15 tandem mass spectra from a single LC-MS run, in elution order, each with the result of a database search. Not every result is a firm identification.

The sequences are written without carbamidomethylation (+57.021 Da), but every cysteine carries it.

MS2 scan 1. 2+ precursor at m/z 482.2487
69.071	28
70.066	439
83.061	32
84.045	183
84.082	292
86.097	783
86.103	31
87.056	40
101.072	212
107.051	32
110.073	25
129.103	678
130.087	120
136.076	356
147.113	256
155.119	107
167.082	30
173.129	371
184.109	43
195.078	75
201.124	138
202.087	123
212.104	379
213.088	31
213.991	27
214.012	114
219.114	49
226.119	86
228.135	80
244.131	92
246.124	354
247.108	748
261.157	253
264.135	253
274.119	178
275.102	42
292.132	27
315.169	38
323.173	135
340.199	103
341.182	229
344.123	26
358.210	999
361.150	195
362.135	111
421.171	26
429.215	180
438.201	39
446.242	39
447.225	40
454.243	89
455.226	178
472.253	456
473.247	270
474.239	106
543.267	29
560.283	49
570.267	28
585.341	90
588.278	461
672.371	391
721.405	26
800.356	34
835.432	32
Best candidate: QYSINPNK (high)
Monoisotopic mass: 962.4821 Da
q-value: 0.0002
Order not shown by the fragments: none
Ion assignments: {"147.113": "y1 +K", "261.157": "y2 +N", "358.210": "y3 +P", "472.253": "y4 +N", "585.341": "y5 +I", "672.371": "y6 +S", "835.432": "y7 +Y", "292.132": "b2 +QY", "129.103": "y1-H2O", "130.087": "y1-NH3", "244.131": "y2-NH3", "340.199": "y3-H2O", "341.182": "y3-NH3", "454.243": "y4-H2O", "455.226": "y4-NH3", "274.119": "b2-H2O", "275.102": "b2-NH3", "361.150": "b3-H2O", "362.135": "b3-NH3", "474.239": "b4-H2O", "588.278": "b5-H2O", "800.356": "b7-NH3", "101.072": "a1", "264.135": "a2", "473.247": "parent-H2O²⁺", "173.129": "internal-SI-CO", "184.109": "internal-NP-CO", "201.124": "internal-SI", "212.104": "internal-NP", "228.135": "internal-IN", "315.169": "internal-SIN", "70.066": "immonium P", "84.045": "immonium Q-NH3", "84.082": "immonium K-NH3", "86.097": "immonium L/I", "87.056": "immonium N", "136.076": "immonium Y"}

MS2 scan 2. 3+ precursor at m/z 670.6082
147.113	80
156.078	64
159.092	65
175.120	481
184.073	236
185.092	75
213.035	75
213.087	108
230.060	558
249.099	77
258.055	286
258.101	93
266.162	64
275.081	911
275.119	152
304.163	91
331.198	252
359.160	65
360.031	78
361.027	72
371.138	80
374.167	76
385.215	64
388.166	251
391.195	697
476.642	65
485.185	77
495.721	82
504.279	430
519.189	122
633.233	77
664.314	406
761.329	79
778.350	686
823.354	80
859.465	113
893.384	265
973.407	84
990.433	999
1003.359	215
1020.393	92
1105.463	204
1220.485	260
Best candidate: CNLNCKDDPDNCISER (high)
Monoisotopic mass: 2008.8037 Da
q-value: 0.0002
Order not shown by the fragments: C1-N2, N4-K6
Ion assignments: {"175.120": "y1 +R", "304.163": "y2 +E", "391.195": "y3 +S", "504.279": "y4 +I", "664.314": "y5 +C", "778.350": "y6 +N", "893.384": "y7 +D", "990.433": "y8 +P", "495.721": "y8²⁺", "1105.463": "y9 +D", "1220.485": "y10 +D", "275.081": "b2 +CN", "388.166": "b3 +L", "1020.393": "b8", "374.167": "y3-NH3", "761.329": "y6-NH3", "973.407": "y8-NH3", "258.055": "b2-NH3", "371.138": "b3-NH3", "485.185": "b4-NH3", "1003.359": "b8-NH3", "185.092": "internal-DP-CO", "213.087": "internal-DP", "359.160": "internal-KDD", "519.189": "internal-CKDD"}

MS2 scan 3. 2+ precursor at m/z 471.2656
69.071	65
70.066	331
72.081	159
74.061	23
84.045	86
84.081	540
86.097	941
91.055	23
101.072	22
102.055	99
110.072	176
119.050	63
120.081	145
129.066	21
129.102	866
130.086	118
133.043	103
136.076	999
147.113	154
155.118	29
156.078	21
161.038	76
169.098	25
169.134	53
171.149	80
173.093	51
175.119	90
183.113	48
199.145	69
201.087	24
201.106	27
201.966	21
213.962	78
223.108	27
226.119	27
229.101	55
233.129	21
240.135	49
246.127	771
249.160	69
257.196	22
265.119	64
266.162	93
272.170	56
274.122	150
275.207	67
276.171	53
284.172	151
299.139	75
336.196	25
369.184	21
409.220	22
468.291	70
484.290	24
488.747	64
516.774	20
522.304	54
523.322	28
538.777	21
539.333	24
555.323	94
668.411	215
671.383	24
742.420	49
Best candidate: CIIASLHK (high)
Monoisotopic mass: 940.5164 Da
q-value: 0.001
Order not shown by the fragments: C1-I2, S5-L6
Ion assignments: {"147.113": "y1 +K", "284.172": "y2 +H", "484.290": "y4 +SL", "555.323": "y5 +A", "668.411": "y6 +I", "274.122": "b2 +CI", "129.102": "y1-H2O", "130.086": "y1-NH3", "266.162": "y2-H2O", "133.043": "a1", "246.127": "a2", "409.220": "internal-ASLH", "84.081": "immonium K-NH3", "86.097": "immonium L/I", "110.072": "immonium H"}

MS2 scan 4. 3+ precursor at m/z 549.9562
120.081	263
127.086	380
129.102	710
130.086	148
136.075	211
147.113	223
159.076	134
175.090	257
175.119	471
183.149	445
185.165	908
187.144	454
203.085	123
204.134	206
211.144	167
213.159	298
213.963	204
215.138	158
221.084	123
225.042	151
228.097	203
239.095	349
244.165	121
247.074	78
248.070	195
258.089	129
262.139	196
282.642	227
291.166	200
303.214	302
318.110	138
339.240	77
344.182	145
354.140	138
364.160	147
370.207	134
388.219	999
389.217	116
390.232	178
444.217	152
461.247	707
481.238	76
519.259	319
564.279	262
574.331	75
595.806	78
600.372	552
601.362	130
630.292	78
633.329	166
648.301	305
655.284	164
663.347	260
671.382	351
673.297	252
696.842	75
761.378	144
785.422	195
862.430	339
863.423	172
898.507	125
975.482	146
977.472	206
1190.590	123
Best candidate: DGTPEHIINPIQSAR (fairly high)
Monoisotopic mass: 1646.8376 Da
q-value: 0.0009
Order not shown by the fragments: D1-I7, Q12-A14
Ion assignments: {"175.119": "y1 +R", "461.247": "y4 +QSA", "574.331": "y5 +I", "671.382": "y6 +P", "785.422": "y7 +N", "898.507": "y8 +I", "863.423": "b8", "977.472": "b9 +N", "444.217": "y4-NH3"}

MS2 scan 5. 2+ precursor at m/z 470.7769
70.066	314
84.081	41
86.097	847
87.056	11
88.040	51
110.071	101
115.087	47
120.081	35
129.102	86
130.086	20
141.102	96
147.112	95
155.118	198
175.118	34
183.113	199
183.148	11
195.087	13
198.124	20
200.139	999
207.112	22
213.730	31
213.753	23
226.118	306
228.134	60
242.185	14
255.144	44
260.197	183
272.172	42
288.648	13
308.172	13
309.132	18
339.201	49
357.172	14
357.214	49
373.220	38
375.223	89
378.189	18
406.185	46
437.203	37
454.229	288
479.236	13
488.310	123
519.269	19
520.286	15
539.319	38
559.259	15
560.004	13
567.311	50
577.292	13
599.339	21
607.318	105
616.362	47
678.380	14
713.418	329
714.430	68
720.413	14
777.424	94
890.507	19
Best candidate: NIPQIDLK (high)
Monoisotopic mass: 939.5389 Da
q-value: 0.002
Order not shown by the fragments: N1-I2
Ion assignments: {"147.112": "y1 +K", "260.197": "y2 +L", "375.223": "y3 +D", "488.310": "y4 +I", "616.362": "y5 +Q", "713.418": "y6 +P", "357.214": "y6²⁺", "228.134": "b2 +NI", "129.102": "y1-H2O", "130.086": "y1-NH3", "242.185": "y2-H2O", "599.339": "y5-NH3", "87.056": "a1", "200.139": "a2", "198.124": "internal-PQ-CO", "226.118": "internal-PQ", "339.201": "internal-IPQ", "454.229": "internal-PQID", "567.311": "internal-PQIDL", "70.066": "immonium P", "84.081": "immonium K-NH3", "86.097": "immonium L/I", "88.040": "immonium D"}
Likely co-fragmented peptide: LPNGHLGISFTPR, 3+, precursor 470.26. Ions: y1 175.118, y2 272.172, y3 373.220, b5 519.269, y4 520.286, y5 607.318, y7 777.424, y8 890.507

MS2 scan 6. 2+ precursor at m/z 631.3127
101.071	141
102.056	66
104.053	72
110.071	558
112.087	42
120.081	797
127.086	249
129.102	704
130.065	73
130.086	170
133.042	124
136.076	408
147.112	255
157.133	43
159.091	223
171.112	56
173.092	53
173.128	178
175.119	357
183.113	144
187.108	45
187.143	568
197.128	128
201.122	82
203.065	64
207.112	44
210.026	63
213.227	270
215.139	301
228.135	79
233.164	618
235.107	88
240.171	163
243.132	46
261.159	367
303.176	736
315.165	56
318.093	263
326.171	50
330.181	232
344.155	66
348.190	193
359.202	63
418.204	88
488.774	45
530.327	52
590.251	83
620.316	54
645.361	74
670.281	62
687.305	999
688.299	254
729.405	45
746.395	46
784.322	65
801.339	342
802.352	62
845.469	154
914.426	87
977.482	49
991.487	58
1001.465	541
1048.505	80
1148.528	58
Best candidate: IFSLNPGDDQR (high)
Monoisotopic mass: 1260.6099 Da
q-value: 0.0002
Order not shown by the fragments: G7-D8
Ion assignments: {"175.119": "y1 +R", "303.176": "y2 +Q", "418.204": "y3 +D", "590.251": "y5 +GD", "687.305": "y6 +P", "344.155": "y6²⁺", "801.339": "y7 +N", "914.426": "y8 +L", "1001.465": "y9 +S", "1148.528": "y10 +F", "261.159": "b2 +IF", "348.190": "b3 +S", "670.281": "y6-NH3", "784.322": "y7-NH3", "330.181": "b3-H2O", "233.164": "a2", "173.128": "internal-SL-CO", "183.113": "internal-SL-H2O", "201.122": "internal-SL", "207.112": "internal-FS-CO", "228.135": "internal-LN", "235.107": "internal-FS", "315.165": "internal-SLN", "101.071": "immonium Q", "112.087": "immonium R-NH3", "120.081": "immonium F"}

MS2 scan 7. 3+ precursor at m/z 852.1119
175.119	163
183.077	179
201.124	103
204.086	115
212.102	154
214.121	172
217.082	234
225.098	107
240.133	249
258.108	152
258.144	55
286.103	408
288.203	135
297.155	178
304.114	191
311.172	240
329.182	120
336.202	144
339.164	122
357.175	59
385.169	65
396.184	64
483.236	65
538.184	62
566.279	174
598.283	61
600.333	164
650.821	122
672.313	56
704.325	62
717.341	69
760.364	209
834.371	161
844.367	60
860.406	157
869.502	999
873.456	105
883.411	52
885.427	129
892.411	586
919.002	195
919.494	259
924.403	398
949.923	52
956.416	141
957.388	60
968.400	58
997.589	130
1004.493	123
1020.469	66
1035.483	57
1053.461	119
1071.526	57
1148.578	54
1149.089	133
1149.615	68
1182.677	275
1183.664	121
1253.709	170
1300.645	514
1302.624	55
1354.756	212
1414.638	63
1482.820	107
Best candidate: KESAATEPAWQTAGQKPGLQIWR as its M+1 isotope (medium); alternatively KESAATEPAWETAGQKPGLQIWR (very low)
Different peptides fit this precursor.
Ion assignments for the first candidate: {"175.119": "y1 +R", "869.502": "y7", "997.589": "y8 +K", "1182.677": "y10 +GQ", "1253.709": "y11 +A", "1354.756": "y12 +T", "1482.820": "y13 +Q", "919.002": "y16²⁺ +PAW", "1148.578": "y21²⁺", "258.144": "b2 +KE", "717.341": "b7", "885.427": "b9 +PA", "1071.526": "b10 +W", "650.821": "b12²⁺ +QT", "240.133": "b2-H2O", "483.236": "internal-PAWQ", "1149.089": "y21²⁺+i"}

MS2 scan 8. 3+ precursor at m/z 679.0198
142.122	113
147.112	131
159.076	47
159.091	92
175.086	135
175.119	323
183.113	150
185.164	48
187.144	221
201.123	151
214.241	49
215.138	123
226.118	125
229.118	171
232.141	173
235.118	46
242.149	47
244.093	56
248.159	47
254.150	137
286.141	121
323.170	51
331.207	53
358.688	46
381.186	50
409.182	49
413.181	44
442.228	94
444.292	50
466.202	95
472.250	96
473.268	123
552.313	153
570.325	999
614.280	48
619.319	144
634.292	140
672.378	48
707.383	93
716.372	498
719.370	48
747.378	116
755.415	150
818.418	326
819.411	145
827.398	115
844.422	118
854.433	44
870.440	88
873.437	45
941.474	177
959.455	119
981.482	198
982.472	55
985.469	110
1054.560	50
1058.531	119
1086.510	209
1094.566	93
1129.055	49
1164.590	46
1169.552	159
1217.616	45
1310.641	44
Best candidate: AAEHGPALAYLSFHPPGATK (high)
Monoisotopic mass: 2034.0323 Da
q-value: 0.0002
Order not shown by the fragments: A1-H4, P6-A7, S12-F13, P16-A18
Ion assignments: {"147.112": "y1 +K", "248.159": "y2 +T", "473.268": "y5 +PGA", "570.325": "y6 +P", "707.383": "y7 +H", "941.474": "y9 +SF", "1054.560": "y10 +L", "1217.616": "y11 +Y", "409.182": "b4", "466.202": "b5 +G", "634.292": "b7 +PA", "747.378": "b8 +L", "818.418": "b9 +A", "981.482": "b10 +Y", "1094.566": "b11 +L", "552.313": "y6-H2O", "1310.641": "b13-H2O", "381.186": "a4", "226.118": "internal-GPA", "323.170": "internal-PPGA"}

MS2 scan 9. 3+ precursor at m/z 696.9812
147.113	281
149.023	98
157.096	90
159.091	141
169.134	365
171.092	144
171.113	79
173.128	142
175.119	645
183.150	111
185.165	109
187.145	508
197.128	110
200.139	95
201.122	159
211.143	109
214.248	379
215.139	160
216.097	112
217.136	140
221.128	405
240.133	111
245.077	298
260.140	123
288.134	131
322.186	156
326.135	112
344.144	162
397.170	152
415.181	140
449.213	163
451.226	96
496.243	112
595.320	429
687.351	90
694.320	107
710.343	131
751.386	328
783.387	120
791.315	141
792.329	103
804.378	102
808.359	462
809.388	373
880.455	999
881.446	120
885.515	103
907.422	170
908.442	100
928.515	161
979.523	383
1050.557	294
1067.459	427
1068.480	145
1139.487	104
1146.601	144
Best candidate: TWKEVCFACVNNEEFR (high)
Monoisotopic mass: 2087.9193 Da
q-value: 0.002
Order not shown by the fragments: T1-W2, K3-C6, F7-A8, N12-E13
Ion assignments: {"175.119": "y1 +R", "322.186": "y2 +F", "451.226": "y3 +E", "694.320": "y5 +NE", "808.359": "y6 +N", "907.422": "y7 +V", "1067.459": "y8 +C", "288.134": "b2 +TW", "804.378": "b6", "260.140": "a2", "159.091": "immonium W"}

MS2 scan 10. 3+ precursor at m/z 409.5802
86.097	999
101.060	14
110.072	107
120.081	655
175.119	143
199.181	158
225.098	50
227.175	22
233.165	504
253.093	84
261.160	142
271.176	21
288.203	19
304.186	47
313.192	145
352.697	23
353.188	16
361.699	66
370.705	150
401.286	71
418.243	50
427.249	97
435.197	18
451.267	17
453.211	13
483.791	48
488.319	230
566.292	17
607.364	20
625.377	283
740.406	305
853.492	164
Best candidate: LFIIDHSILR (high)
Monoisotopic mass: 1225.7183 Da
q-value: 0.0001
Order not shown by the fragments: L1-F2
Ion assignments: {"175.119": "y1 +R", "288.203": "y2 +L", "401.286": "y3 +I", "488.319": "y4 +S", "625.377": "y5 +H", "313.192": "y5²⁺", "740.406": "y6 +D", "370.705": "y6²⁺", "853.492": "y7 +I", "427.249": "y7²⁺", "483.791": "y8²⁺ +I", "261.160": "b2 +LF", "271.176": "y2-NH3", "607.364": "y5-H2O", "304.186": "y5-H2O²⁺", "361.699": "y6-H2O²⁺", "418.243": "y7-H2O²⁺", "233.165": "a2", "199.181": "internal-II-CO", "225.098": "internal-HS", "227.175": "internal-II", "253.093": "internal-DH", "451.267": "internal-HSIL", "453.211": "internal-IDHS", "86.097": "immonium L/I", "110.072": "immonium H", "120.081": "immonium F"}

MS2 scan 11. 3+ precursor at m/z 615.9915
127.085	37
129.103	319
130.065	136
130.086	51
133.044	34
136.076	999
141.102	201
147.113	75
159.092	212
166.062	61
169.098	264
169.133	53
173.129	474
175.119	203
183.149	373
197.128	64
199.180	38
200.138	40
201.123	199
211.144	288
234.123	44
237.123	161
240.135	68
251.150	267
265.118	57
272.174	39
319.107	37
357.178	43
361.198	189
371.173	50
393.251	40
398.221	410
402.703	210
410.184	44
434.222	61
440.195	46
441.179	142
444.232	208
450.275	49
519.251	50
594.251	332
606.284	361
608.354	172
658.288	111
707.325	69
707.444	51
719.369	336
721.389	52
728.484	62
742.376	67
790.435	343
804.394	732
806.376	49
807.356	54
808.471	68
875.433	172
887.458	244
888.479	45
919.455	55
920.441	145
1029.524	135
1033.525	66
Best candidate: IHFPLVTYAPICSAEK (high)
Monoisotopic mass: 1844.9495 Da
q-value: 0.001
Order not shown by the fragments: I1-H2, P4-L5, V6-T7, P10-I11, S13-E15
Ion assignments: {"147.113": "y1 +K", "434.222": "y4 +SAE", "594.251": "y5 +C", "804.394": "y7 +PI", "402.703": "y7²⁺", "875.433": "y8 +A", "251.150": "b2 +IH", "398.221": "b3 +F", "608.354": "b5 +PL", "808.471": "b7 +VT", "129.103": "y1-H2O", "130.086": "y1-NH3", "319.107": "internal-CSA", "371.173": "internal-PIC", "658.288": "internal-PICSAE", "133.044": "immonium C(cam)", "136.076": "immonium Y"}

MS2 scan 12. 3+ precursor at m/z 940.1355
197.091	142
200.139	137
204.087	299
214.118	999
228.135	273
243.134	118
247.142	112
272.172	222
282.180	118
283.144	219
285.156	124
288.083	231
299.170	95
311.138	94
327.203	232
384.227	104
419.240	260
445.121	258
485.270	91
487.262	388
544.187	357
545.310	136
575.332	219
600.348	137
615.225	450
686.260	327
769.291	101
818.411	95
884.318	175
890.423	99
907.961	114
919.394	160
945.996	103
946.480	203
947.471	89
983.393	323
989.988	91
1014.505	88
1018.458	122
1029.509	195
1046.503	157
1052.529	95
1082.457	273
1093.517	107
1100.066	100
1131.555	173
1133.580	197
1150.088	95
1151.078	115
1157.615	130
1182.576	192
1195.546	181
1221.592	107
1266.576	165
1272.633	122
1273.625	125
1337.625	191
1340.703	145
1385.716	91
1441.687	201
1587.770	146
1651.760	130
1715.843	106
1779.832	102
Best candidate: VNLETGINVVQSDLDKM(+15.99)QNEGVFPR (high)
Monoisotopic mass: 2817.3967 Da
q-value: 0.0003
Order not shown by the fragments: V1-N2, E4-T5, G6-I7, N8-V10, S12-D15, N19-E20, G21-V22, P24-R25
Ion assignments: {"272.172": "y2 +PR", "419.240": "y3 +F", "575.332": "y5 +GV", "818.411": "y7 +NE", "946.480": "y8 +Q", "1093.517": "y9 +M(+15.99)", "1221.592": "y10 +K", "1651.760": "y14", "1779.832": "y15 +Q", "890.423": "y15²⁺", "1046.503": "y18²⁺ +NVV", "1131.555": "y20²⁺ +GI", "214.118": "b2 +VN", "327.203": "b3 +L", "1029.509": "y9-CH4SO", "1272.633": "y11-CH4SO", "1385.716": "y12-CH4SO", "1587.770": "y14-CH4SO", "1715.843": "y15-CH4SO", "1014.505": "y18-CH4SO²⁺", "197.091": "b2-NH3", "285.156": "internal-GIN", "384.227": "internal-GINV"}

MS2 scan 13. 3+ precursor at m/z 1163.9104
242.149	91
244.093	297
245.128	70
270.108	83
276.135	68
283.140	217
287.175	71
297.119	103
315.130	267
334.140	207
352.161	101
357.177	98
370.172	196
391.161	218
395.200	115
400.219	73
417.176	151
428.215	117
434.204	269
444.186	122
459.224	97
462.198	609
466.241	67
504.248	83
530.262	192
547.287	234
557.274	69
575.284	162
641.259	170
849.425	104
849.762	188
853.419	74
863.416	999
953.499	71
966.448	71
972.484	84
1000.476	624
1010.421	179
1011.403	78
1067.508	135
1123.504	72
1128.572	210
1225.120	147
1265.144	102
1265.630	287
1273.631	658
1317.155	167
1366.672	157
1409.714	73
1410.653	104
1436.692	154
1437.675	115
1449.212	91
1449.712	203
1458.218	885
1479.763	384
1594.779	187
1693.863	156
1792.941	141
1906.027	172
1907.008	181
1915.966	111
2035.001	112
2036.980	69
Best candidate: FADGAIPGQSPPEAMDIVVDLTHKHPWNAGYR (high)
Monoisotopic mass: 3488.6936 Da
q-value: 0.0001
Order not shown by the fragments: F1-D3, P7-Q9, P12-D16, P26-N28, G30-R32
Ion assignments: {"395.200": "y3 +GYR", "466.241": "y4 +A", "863.416": "y7 +PWN", "1000.476": "y8 +H", "1128.572": "y9 +K", "1265.630": "y10 +H", "1366.672": "y11 +T", "1479.763": "y12 +L", "1594.779": "y13 +D", "1693.863": "y14 +V", "1792.941": "y15 +V", "1906.027": "y16 +I", "953.499": "y16²⁺", "1225.120": "y21²⁺", "1273.631": "y22²⁺ +P", "1317.155": "y23²⁺ +S", "1458.218": "y26²⁺ +PGQ", "334.140": "b3 +FAD", "391.161": "b4 +G", "462.198": "b5 +A", "575.284": "b6 +I", "1449.212": "y26-H2O²⁺", "1449.712": "y26-NH3²⁺", "444.186": "b5-H2O", "557.274": "b6-H2O", "434.204": "a5", "547.287": "a6", "242.149": "internal-GAI", "244.093": "internal-ADG", "283.140": "internal-PGQ", "315.130": "internal-ADGA", "357.177": "internal-DGAI", "370.172": "internal-PGQS", "641.259": "internal-PPEAMD"}

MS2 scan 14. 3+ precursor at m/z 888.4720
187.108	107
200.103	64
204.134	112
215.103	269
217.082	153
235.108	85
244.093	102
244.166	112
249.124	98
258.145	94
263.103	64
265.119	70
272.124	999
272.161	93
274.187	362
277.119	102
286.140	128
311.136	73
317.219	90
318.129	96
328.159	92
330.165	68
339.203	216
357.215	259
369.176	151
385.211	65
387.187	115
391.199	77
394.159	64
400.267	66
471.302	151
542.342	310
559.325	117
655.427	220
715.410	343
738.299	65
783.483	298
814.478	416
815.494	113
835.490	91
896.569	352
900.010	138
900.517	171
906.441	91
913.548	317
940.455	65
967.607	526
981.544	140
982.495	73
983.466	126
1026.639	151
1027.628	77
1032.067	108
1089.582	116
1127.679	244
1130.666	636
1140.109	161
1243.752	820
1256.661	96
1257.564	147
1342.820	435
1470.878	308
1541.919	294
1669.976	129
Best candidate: VDGLTDTYEQAQVLYALQLAARPK (high)
Monoisotopic mass: 2662.3966 Da
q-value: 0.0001
Order not shown by the fragments: V1-D2, P23-K24
Ion assignments: {"244.166": "y2 +PK", "400.267": "y3 +R", "471.302": "y4 +A", "542.342": "y5 +A", "655.427": "y6 +L", "783.483": "y7 +Q", "896.569": "y8 +L", "967.607": "y9 +A", "1130.666": "y10 +Y", "1243.752": "y11 +L", "1342.820": "y12 +V", "1470.878": "y13 +Q", "1541.919": "y14 +A", "1669.976": "y15 +Q", "835.490": "y15²⁺", "900.010": "y16²⁺ +E", "981.544": "y17²⁺ +Y", "1032.067": "y18²⁺ +T", "1089.582": "y19²⁺ +D", "1140.109": "y20²⁺ +T", "215.103": "b2 +VD", "272.124": "b3 +G", "385.211": "b4 +L", "187.108": "a2", "357.215": "a4", "200.103": "internal-QA", "217.082": "internal-TD", "235.108": "internal-YA", "265.119": "internal-TY", "272.161": "internal-GLT", "286.140": "internal-DGL", "318.129": "internal-TDT", "328.159": "internal-QAQ", "330.165": "internal-LTD", "387.187": "internal-DGLT", "394.159": "internal-TYE", "900.517": "y16²⁺+i"}

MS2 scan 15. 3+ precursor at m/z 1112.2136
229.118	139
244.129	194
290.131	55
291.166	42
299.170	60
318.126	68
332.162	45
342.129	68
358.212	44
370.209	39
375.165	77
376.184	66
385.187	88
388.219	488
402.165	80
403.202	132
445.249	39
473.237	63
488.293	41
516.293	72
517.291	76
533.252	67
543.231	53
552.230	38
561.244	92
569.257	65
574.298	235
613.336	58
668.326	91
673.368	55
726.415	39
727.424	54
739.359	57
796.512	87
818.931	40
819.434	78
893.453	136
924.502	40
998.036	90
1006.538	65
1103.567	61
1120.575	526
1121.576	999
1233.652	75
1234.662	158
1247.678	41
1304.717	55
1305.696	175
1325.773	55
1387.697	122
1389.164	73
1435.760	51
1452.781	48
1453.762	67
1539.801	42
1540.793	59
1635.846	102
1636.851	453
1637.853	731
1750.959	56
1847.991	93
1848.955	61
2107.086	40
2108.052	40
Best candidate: GSVMWPEDLNVAIEDKDSTGALLGYVWPSGK (fairly high)
Monoisotopic mass: 3333.6227 Da
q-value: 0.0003
Order not shown by the fragments: G1-V3, P6-N10, A12-D17, S18-T19, G20-L22, G24-Y25, S29-K31
Ion assignments: {"291.166": "y3 +SGK", "388.219": "y4 +P", "574.298": "y5 +W", "673.368": "y6 +V", "893.453": "y8 +GY", "1006.538": "y9 +L", "1247.678": "y12 +GAL", "1435.760": "y14 +ST", "2107.086": "y20", "1103.567": "y21²⁺ +V", "1387.697": "y26²⁺", "244.129": "b3 +GSV", "375.165": "b4 +M", "561.244": "b5 +W", "370.209": "y4-H2O", "543.231": "b5-H2O", "533.252": "a5", "342.129": "internal-PED", "569.257": "internal-PEDLN", "668.326": "internal-PEDLNV"}

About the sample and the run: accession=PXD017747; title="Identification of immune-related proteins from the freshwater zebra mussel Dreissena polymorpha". Species: Dreissena polymorpha. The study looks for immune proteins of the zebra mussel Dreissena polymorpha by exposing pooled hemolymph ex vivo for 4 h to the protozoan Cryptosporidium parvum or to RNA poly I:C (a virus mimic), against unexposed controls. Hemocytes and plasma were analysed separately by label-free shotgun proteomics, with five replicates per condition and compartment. Protease: trypsin. Acquisition was done on Q Exactive HF.